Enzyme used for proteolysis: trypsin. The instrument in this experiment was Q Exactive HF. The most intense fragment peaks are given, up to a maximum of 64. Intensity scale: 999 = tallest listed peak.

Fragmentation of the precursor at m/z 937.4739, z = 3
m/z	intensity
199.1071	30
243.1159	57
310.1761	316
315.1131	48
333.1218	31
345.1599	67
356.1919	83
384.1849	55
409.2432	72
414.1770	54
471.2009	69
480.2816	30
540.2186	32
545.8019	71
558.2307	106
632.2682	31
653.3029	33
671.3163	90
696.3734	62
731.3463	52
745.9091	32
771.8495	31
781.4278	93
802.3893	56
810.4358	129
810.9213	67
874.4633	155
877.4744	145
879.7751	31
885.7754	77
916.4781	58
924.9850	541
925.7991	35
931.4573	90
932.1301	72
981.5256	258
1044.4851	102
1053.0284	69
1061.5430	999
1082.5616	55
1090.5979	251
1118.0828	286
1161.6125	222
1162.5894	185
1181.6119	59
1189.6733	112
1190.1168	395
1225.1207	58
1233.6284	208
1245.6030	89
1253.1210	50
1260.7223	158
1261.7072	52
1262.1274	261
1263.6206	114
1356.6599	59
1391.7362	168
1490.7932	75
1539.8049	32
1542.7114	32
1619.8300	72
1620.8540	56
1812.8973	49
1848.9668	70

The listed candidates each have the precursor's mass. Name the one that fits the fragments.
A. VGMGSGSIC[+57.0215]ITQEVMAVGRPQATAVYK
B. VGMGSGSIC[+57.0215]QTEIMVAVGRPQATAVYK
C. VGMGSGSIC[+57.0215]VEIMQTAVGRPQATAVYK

(A)

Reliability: 0.99
Peak identities:
310.1761 → y2
409.2432 → y3
480.2816 → y4
877.4744 → y8
1090.5979 → y10
545.8019 → y10²⁺
1189.6733 → y11
1260.7223 → y12
1391.7362 → y13
696.3734 → y13²⁺
1490.7932 → y14
745.9091 → y14²⁺
1619.8300 → y15
810.4358 → y15²⁺
874.4633 → y16²⁺
1848.9668 → y17
924.9850 → y17²⁺
981.5256 → y18²⁺
1061.5430 → y19²⁺
1118.0828 → y20²⁺
1161.6125 → y21²⁺
1190.1168 → y22²⁺
1233.6284 → y23²⁺
1262.1274 → y24²⁺
345.1599 → b4
916.4781 → y17-NH3²⁺
1053.0284 → y19-NH3²⁺
1181.6119 → y22-NH3²⁺
1225.1207 → y23-NH3²⁺
1253.1210 → y24-H2O²⁺
414.1770 → b5-H2O
471.2009 → b6-H2O
558.2307 → b7-H2O
671.3163 → b8-H2O
931.4573 → precursor-H2O³⁺
333.1218 → internal-GMGS